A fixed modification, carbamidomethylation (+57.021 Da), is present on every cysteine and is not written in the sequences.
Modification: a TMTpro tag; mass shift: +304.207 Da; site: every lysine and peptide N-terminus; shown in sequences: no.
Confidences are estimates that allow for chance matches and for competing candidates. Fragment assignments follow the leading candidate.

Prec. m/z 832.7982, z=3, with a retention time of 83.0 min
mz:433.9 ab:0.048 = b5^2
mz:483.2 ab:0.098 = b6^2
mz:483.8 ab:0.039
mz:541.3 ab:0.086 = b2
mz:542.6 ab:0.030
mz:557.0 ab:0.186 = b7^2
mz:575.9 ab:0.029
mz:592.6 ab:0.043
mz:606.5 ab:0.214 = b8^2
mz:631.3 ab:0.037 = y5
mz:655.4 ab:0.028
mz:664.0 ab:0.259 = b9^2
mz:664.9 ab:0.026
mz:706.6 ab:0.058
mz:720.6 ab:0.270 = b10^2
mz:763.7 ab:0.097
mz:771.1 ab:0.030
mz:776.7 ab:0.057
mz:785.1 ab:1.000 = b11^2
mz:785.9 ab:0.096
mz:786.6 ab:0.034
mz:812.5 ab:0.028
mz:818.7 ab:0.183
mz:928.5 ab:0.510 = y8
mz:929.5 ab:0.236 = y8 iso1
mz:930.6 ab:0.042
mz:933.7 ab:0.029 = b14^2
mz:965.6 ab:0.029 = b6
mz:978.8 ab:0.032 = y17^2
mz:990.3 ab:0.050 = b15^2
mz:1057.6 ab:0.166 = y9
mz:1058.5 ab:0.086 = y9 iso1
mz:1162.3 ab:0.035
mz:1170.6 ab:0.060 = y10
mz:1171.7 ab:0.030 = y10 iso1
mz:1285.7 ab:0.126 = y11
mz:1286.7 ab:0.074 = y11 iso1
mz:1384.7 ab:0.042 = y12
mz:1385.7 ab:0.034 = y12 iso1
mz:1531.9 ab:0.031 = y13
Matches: {"HVPR[Deamidated]AVFVDLEPTVIDEVR": 0.85}
Modifications: citrullination on R4
Chemical formula: C107[13C]7H183N27[15N]2O33
Calculated monoisotopic mass: 2495.3709 Da
Intensity explained: 81%
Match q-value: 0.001
Neutral mass: 2495.373 Da

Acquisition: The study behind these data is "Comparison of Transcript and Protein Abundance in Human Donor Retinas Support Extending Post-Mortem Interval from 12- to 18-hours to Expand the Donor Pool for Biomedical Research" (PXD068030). The material is from Homo sapiens. The sample: material: retina (macular punch inferior to fovea); mixed in multiplex: post-mortem interval 12 h and 18 h, 7 donors; fraction: high pH fraction 22% acetonitrile. Enzymatic digestion was performed using trypsin. Acquisition details: instrument Orbitrap Eclipse, fragmentation CID. Fragments were measured at unit resolution, so match them within 0.5 m/z.